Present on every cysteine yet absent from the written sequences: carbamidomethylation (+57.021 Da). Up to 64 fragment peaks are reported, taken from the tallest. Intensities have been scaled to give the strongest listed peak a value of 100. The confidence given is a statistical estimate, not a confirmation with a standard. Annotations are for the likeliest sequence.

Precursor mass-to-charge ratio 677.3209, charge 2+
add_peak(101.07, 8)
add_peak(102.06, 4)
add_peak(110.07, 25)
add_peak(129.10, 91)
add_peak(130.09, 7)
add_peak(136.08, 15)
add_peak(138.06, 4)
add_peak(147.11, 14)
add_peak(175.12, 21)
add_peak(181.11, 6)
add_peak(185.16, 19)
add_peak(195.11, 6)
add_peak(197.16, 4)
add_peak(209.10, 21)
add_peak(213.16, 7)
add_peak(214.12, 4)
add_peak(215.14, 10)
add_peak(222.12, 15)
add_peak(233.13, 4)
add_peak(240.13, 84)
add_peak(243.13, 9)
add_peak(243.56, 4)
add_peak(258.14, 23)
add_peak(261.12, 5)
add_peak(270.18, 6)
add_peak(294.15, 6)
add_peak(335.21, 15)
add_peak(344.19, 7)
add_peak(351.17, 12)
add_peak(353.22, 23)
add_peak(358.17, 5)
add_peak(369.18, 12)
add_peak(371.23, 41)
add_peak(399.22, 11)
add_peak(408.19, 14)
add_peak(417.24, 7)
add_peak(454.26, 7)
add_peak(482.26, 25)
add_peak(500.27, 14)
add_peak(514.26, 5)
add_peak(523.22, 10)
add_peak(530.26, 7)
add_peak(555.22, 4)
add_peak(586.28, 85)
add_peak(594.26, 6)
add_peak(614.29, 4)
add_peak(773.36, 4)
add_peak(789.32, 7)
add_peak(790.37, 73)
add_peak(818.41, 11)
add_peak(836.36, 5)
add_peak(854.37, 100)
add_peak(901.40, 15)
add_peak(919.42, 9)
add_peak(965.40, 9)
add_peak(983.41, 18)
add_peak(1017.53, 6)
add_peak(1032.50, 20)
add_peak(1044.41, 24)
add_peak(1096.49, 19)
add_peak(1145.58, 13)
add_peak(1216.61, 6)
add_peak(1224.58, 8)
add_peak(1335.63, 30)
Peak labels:
  147.11 y1 +K
  294.15 y2 +M(ox)
  408.19 y3 +N
  523.22 y4 +D
  594.26 y5 +A
  854.37 y7 +PY
  983.41 y8 +E
  1096.49 y9 +L
  1224.58 y10 +K
  258.14 b2 +EK
  371.23 b3 +L
  500.27 b4 +E
  129.10 y1-18
  130.09 y1-17
  344.19 y3-64
  530.26 y5-64
  790.37 y7-64
  836.36 y7-18
  919.42 y8-64
  965.40 y8-18
  1032.50 y9-64
  240.13 b2-18
  353.22 b3-18
  482.26 b4-18
  102.06 a1
  215.14 LE-28 internal
  233.13 PY-28 internal
  243.13 LE internal
  261.12 PY internal
  136.08 imm. Y
Assignment: EKLEPYADNM(ox)K - 99%
Modifications: oxidation on M10
Molecular formula: C58H92N14O21S
Theoretical neutral mass: 1352.6282 Da
Precursor mass error: -0.7 ppm
Precursor neutral mass: 1352.627 Da

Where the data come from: The analysed material came from Danio rerio. The protease here was trypsin. Measurements were performed with Q Exactive as the instrument. Fragment peaks have been charge-reduced to 1+ wherever their charge could be determined.